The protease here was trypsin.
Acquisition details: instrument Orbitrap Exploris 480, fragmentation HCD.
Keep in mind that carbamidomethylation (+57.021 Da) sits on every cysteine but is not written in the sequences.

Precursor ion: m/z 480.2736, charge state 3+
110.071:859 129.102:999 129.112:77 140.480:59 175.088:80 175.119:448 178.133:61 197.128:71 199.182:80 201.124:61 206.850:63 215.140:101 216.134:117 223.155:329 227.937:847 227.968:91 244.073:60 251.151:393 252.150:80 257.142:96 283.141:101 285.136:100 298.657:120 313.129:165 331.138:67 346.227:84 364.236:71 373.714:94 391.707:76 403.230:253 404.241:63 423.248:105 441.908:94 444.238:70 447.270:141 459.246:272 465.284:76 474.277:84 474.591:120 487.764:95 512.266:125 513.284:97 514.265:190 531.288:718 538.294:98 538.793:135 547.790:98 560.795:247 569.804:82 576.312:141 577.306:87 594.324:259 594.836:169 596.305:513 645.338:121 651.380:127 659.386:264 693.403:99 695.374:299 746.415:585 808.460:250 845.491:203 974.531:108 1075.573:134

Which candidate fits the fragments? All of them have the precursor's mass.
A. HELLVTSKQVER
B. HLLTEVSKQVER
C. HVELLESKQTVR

(B)

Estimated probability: 0.99
Matched peaks:
  110.071 immonium H
  129.112 immonium R
  175.119 y1
  197.128 int LT-H2O
  215.140 int LT
  216.134 int SK
  223.155 a2
  251.151 b2
  257.142 y4-H2O^2
  346.227 b3-H2O
  364.236 b3
  373.714 y6^2
  403.230 y3
  423.248 y7^2
  447.270 b4-H2O
  465.284 b4
  474.277 precursor-H2O^3
  474.591 precursor-NH3^3
  487.764 y8^2
  513.284 y4-H2O
  514.265 y4-NH3
  531.288 y4
  538.294 y9^2
  576.312 b5-H2O
  594.324 b5
  594.836 y10^2
  651.380 y11^2
  659.386 y5
  693.403 b6
  746.415 y6
  845.491 y7
  974.531 y8
  1075.573 y9